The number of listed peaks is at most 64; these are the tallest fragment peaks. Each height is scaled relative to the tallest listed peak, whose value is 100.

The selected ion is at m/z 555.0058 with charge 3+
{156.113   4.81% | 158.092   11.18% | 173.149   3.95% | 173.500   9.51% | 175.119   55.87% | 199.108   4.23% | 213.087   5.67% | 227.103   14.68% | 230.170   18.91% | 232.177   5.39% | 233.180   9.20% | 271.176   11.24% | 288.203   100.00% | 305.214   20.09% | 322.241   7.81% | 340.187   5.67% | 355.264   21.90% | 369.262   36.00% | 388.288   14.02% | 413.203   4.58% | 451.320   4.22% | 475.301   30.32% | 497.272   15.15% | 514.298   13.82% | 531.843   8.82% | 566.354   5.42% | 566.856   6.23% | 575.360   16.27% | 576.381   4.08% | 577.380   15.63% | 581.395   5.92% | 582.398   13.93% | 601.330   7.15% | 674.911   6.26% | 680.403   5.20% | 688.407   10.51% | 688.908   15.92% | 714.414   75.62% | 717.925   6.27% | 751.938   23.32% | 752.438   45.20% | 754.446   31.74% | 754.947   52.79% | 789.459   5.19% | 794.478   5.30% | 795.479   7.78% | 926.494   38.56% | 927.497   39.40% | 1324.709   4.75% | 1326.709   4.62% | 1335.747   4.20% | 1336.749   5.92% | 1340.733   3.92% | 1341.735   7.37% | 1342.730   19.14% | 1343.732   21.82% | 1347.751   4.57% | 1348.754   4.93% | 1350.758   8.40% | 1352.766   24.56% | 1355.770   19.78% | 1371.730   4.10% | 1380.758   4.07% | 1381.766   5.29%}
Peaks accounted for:
- 288.203: y2+
- 714.414: y6+
- 175.119: y1+
- 927.497: y8+ iso1
- 926.494: y8+
- 369.262: b1++
- 475.301: b3++
- 305.214: tag ion
- 575.360: b5++
- 688.908: b7++ iso1
- 497.272: y4-NH3+
- 227.103: internal PE
- 514.298: y4+
- 271.176: y2-NH3+
- 158.092: y1-NH3+
- 688.407: b7++
- 531.843: b4++
- 601.330: y5+
- 566.856: b5-H2O++ iso1
- 213.087: internal PD
- 340.187: internal PEL
- 566.354: b5-H2O++
- 413.203: internal PDLS
- 199.108: internal PE-CO
Shortlist:
1) [TMTpro]-K[TMTpro]PDLSPELR - almost certain
Modifications: a TMTpro tag on the N-terminus and a TMTpro tag on K1 | Mass error: -0.3 ppm | Intensity explained: 54% | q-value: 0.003 | From protein: Alpha-1-acid glycoprotein (Orm1, P02764) | Position in protein: 148-156 | Protein's organism: Rattus norvegicus | Measured neutral mass: 1661.996 Da

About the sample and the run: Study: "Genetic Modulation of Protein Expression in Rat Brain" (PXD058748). Sample from Rattus norvegicus. Peptides were generated by digestion with trypsin. Instrument used: Orbitrap Fusion. Fragmentation used: HCD.